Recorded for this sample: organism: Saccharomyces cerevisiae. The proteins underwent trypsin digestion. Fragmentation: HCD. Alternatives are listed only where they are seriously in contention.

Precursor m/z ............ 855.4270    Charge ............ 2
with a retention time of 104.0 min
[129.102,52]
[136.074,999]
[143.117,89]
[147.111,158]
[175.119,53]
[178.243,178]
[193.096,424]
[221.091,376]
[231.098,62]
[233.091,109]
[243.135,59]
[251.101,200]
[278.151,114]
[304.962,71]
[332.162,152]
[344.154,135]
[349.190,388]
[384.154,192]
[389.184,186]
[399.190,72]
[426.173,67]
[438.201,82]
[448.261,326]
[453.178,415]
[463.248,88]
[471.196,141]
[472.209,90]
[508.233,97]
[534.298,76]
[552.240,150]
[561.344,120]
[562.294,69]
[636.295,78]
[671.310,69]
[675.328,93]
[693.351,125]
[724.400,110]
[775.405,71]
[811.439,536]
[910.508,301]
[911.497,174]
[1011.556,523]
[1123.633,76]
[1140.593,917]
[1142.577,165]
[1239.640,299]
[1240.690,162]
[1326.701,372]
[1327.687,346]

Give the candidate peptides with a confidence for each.
GYYSVETVSYLVAMK
Estimated confidence: almost certain, 99%

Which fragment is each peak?
129.102 y1-H2O; 136.074 immonium Y; 147.111 y1; 193.096 a2; 221.091 b2; 231.098 internal ET; 233.091 internal YS-H2O; 251.101 internal YS; 278.151 y2; 332.162 y3-NH3; 349.190 y3; 384.154 b3; 448.261 y4; 453.178 b4-H2O; 471.196 b4; 552.240 b5-H2O; 561.344 y5; 562.294 y10-NH3++; 724.400 y6; 811.439 y7; 910.508 y8; 1011.556 y9; 1140.593 y10; 1326.701 y12

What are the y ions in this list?
y1, y2, y3, y4, y5, y6, y7, y8, y9, y10 and y12.